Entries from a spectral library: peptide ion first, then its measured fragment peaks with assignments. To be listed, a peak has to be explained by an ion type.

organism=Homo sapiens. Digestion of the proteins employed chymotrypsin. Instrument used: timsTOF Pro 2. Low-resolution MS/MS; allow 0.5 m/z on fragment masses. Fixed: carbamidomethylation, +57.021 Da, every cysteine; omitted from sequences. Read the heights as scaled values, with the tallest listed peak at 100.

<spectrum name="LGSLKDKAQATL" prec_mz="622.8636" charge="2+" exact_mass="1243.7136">
<mass_to_charge>233.18 432.27 499.35 506.82 537.83 557.34 566.35 613.88 742.46 746.41 747.42 813.49 856.49 874.50 875.50 923.54 941.54 942.54 1012.57</mass_to_charge>
<y>27 15 16 60 24 98 100 99 19 47 17 42 15 65 45 15 34 23 42</y>
<assignment>"y2" "y4" "b5" "b10++" "y10++" "b11++ or y11-H2O++" "y11++" "precursor-H2O++" "b7" "y7" "y7 iso1" "b8" "y8-H2O" "y8" "y8 iso1" "b9-H2O" "b9" "b9 iso1" "b10"</assignment>
</spectrum>
Estimated confidence: confident

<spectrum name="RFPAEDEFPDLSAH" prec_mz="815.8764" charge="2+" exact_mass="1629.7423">
<mass_to_charge>227.15 314.18 427.26 428.26 472.23 601.33 639.33 640.33 688.30 716.35 717.36 786.38 806.88 845.38 846.39 915.41 992.44 993.44 1204.50 1205.50 1317.56 1475.63</mass_to_charge>
<y>44 41 55 20 12 25 83 34 12 40 22 19 100 45 15 14 78 13 64 27 18 22</y>
<assignment>"y2" "y3" "y4" "y4 iso1" "b4" "b5" "y6" "y6 iso1" "a6" "b6" "b6 iso1" "y7" "precursor-H2O++" "b7" "b7 iso1" "y8" "b8" "b8 iso1" "b10" "b10 iso1" "b11" "b13"</assignment>
</spectrum>
Estimated confidence: confident

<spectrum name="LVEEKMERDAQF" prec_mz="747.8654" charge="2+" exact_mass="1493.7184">
<mass_to_charge>277.15 342.23 599.36 636.33 641.81 665.34 691.34 712.38 730.39 738.88 765.36 859.43 896.40 897.39 1024.47 1025.47</mass_to_charge>
<y>12 17 17 15 68 85 12 12 19 21 32 10 100 33 20 11</y>
<assignment>"y2-NH3" "b3" "b5" "y5" "y10++" "b11++" "y11++" "b6-H2O" "b6" "precursor-H2O++" "y6" "b7" "y7" "y7 iso1" "y8" "y8 iso1"</assignment>
</spectrum>
Estimated confidence: confident